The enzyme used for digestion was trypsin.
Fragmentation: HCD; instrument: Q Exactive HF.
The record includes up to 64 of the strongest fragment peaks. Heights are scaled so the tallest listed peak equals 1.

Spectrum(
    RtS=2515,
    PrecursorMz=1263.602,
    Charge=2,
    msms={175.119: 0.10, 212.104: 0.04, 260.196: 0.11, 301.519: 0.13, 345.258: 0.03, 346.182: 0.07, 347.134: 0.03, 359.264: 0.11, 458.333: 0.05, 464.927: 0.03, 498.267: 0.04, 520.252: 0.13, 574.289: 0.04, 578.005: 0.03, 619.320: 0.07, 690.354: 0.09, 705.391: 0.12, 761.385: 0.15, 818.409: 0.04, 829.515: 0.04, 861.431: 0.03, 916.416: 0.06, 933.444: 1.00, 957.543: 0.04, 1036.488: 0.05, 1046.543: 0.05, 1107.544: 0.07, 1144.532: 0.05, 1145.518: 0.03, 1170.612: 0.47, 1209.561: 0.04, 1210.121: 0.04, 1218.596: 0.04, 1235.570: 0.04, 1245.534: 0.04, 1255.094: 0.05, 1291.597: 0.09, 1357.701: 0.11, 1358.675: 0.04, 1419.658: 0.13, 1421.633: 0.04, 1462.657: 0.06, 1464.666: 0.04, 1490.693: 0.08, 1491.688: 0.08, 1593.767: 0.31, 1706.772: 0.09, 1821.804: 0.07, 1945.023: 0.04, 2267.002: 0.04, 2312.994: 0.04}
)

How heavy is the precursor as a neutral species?
The expression (m/z − 1.00728) × 2 evaluates to 2525.189 Da.

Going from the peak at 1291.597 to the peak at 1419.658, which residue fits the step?
The gap is 128.061, which matches glutamine (Q), residue mass 128.059.

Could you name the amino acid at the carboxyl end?
Lysine, symbol K.

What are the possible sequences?
RAYEVAAGDPNFQATDDC(+57.02)SVVLK (high, 99%)

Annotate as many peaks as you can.
y2 = 260.196, y3 = 359.264, y4 = 458.333, y6 = 705.391, y9 = 1036.488, y10 = 1107.544, y11 = 1235.570, y14 = 1593.767, b4 = 520.252, b5 = 619.320, b6 = 690.354, b7 = 761.385, b8 = 818.409, b9 = 933.444, b11 = 1144.532, b12 = 1291.597, b13 = 1419.658, b14 = 1490.693, b16 = 1706.772, b17 = 1821.804, b21 = 2267.002, b9-NH3 = 916.416, precursor-NH3²⁺ = 1255.094, int. PN = 212.104, int. C(+57.02)SV = 347.134, b14+i = 1491.688

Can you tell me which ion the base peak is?
m/z 933.444 represents b9, namely the first 9 residues (RAYEVAAGD), charge 1+.

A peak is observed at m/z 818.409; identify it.
m/z 818.409 is identified as b8, representing the first 8 residues (RAYEVAAG), charge 1+.